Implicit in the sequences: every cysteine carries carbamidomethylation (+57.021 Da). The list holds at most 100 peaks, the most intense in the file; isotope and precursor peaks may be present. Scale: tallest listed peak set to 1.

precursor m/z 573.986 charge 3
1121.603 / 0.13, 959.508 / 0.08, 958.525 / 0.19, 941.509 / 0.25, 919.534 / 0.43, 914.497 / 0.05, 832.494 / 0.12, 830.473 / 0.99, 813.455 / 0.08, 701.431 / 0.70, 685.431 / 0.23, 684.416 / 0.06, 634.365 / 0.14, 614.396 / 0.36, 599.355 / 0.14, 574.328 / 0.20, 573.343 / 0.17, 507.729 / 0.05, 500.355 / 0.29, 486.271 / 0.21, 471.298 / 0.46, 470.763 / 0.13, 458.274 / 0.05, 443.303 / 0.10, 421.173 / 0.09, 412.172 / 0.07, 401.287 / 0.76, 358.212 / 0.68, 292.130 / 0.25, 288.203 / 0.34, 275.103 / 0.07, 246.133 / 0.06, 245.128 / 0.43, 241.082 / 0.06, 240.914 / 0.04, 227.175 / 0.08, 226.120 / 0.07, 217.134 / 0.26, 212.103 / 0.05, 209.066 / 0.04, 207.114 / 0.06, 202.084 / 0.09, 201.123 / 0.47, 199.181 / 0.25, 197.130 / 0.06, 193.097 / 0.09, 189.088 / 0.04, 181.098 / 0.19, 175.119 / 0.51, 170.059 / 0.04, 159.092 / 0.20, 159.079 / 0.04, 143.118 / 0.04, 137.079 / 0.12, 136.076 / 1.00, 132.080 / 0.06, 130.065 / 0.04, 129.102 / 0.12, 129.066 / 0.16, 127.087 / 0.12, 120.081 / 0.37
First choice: GAPFLIYQESNVIIR
Probability correct: 0.99
Other possibilities: nothing close
Matched intensity: 72%
Observed mass: 1718.936 Da
Order not shown by the fragments: G1-A2, F4-L5
Fragment annotation:
Y immonium 136.076
y7 830.473
y3 401.287
y6 701.431
int(PFL) 358.212
y1 175.119
int(PFLI) 471.298
int(PF) 245.128
F immonium 120.081
y5 614.396
y2 288.203
y4 500.355
int(PF-28) 217.134
int(YQ) 292.130
int(LI-28) 199.181
y8-17 941.509
b5 486.271
y8 958.525
b2 129.066
b6 599.355
y8-18^2 470.763
y9 1121.603
Y immonium isotope 137.079
int(SN) 202.084
int(YQE) 421.173
int(LI) 227.175
b3 226.120
int(PF) isotope 246.133
a5 458.274

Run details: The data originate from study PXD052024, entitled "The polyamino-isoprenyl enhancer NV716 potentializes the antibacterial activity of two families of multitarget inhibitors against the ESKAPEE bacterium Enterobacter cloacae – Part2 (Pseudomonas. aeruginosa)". organism=Pseudomonas aeruginosa BWHPSA046. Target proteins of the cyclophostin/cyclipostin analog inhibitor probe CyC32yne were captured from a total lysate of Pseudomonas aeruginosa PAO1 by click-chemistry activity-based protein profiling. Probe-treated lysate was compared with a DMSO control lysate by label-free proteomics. Sample conditions: strain: PAO1; material: total cell lysate; extract: streptavidin enrichment of desthiobiotin-clicked proteins. Protease for the digest: trypsin. For these measurements the instrument was Q Exactive Plus. Processing: isotope clusters collapsed and converted to charge 1; other peaks left as measured.